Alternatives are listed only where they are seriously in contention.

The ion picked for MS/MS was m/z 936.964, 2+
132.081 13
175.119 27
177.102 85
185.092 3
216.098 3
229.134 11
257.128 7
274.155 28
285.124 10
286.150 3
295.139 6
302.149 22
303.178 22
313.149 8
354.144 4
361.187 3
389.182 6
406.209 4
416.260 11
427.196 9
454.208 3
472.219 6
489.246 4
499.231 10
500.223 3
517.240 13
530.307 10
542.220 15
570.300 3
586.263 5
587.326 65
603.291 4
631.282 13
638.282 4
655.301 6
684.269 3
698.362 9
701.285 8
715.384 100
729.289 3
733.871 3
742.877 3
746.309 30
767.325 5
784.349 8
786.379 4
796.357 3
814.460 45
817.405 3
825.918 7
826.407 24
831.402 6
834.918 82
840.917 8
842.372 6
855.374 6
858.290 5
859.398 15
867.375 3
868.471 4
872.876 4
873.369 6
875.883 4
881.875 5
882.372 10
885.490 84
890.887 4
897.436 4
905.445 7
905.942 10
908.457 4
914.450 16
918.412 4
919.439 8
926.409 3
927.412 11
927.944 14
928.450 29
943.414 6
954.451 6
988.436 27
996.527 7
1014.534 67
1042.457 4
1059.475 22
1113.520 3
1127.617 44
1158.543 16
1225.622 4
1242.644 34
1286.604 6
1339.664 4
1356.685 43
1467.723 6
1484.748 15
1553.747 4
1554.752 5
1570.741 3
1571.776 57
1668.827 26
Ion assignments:
y1 175.12
y2 303.18
y3 416.26
y4 530.31
y5 587.33
y6 715.38
y7 814.46
y8 885.49
y9 1014.53
y10 1127.62
y11 1242.64
y12 1356.69
y13 1484.75
y13 2+ 742.88
y14 1571.78
y15 1668.83
y15 2+ 834.92
b2 302.15
b3 389.18
b4 517.24
b5 631.28
b6 746.31
b7 859.40
b8 988.44
b9 1059.48
b10 1158.54
b11 1286.60
b14 1570.74
y2-NH3 286.15
y5-NH3 570.30
y6-NH3 698.36
y8-NH3 868.47
y9-H2O 996.53
y11-NH3 1225.62
y12-NH3 1339.66
y13-NH3 1467.72
y13-H2O 2+ 733.87
y14-NH3 1554.75
y15-H2O 2+ 825.92
y15-NH3 2+ 826.41
b4-H2O 499.23
b6-NH3 729.29
b7-NH3 842.37
b9-NH3 1042.46
a1 177.10
a2 274.16
a3 361.19
a4 489.25
a5 603.29
a7 831.40
prec-NH3 2+ 928.45
internal PS 185.09
internal SQ 216.10
internal PSQ-H2O 295.14
internal PSQ 313.15
internal PSQN 427.20
internal PSQND 542.22
internal PSQNDL 655.30
What it could be:
- (+57.02)-FPSQNDLEAVQGNIQR (possible)
Neutral mass: 1871.913 Da

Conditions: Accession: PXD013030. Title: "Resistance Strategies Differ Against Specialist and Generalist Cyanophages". Sample details: organism: Synechococcus; treatment: cyanophage infection. The peptides come from proteins digested with trypsin. Acquisition: HCD on Q Exactive.